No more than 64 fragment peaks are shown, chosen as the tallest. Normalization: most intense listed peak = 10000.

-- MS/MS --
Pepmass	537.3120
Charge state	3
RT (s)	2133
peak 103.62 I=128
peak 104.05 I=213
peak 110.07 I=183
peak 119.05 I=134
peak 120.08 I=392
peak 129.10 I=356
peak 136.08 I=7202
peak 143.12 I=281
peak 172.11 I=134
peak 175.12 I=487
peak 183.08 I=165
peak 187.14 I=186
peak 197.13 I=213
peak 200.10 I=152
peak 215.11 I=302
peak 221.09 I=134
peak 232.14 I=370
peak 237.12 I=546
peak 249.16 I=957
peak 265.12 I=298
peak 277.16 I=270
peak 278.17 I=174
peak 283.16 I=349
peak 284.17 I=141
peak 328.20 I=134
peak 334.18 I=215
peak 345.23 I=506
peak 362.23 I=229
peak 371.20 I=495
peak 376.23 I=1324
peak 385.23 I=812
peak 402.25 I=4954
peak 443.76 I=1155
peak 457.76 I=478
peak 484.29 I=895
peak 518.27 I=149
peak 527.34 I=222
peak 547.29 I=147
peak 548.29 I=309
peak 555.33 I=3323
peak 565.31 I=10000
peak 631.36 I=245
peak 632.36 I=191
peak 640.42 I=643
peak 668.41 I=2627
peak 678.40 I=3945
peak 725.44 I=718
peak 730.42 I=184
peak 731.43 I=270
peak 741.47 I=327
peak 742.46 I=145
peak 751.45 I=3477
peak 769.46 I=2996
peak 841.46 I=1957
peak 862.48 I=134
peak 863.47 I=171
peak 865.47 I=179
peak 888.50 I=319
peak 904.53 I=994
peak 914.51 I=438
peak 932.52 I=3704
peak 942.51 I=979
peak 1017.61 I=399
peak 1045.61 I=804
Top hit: RVDIALTYIYGIGR
P(correct): 99%
Lower-ranked matches: none
Modified residues: none | Elemental formula: C74H120N20O20 | Calculated mass: 1608.8988 Da | Bonds covered: 11 of 13 | Source protein: Small ribosomal subunit protein uS13 (rpsM, Q72CF7) | Residues: 14-27 | Protein's organism: Nitratidesulfovibrio vulgaris | Neutral mass: 1608.914 Da
Ion assignments:
b2-17^2	120.08
immonium Y	136.08
y1	175.12
y2-17	215.11
internal-YG	221.09
y2	232.14
internal-TY-28	237.12
internal-YI-28	249.16
internal-TY	265.12
internal-YI	277.16
b5^2	278.17
y5^2	283.16
y3-17	328.20
internal-IYG	334.18
y3	345.23
b3	371.20
b7-18^2	376.23
b7^2	385.23
y4	402.25
b8-18^2	457.76
b4	484.29
y5-17	548.29
b5	555.33
y5	565.31
a6	640.42
b6	668.41
y6	678.40
a7	741.47
b7-18	751.45
b7	769.46
y7	841.46
a8	904.53
b8-18	914.51
b8	932.52
y8	942.51
a9	1017.61
b9	1045.61

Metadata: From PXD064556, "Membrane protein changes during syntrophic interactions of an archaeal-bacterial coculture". Species listed for the study: Nitratidesulfovibrio vulgaris str. Hildenborough and Methanococcus maripaludis S2. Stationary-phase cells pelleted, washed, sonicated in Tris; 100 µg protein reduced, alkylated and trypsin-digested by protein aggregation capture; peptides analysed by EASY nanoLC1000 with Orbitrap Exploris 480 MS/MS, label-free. Sample details: material: whole cells; medium: CCMA medium, anaerobic, 37 °C; time: stationary phase. For digestion, trypsin was used. Run on Orbitrap Exploris 480, fragmented with HCD.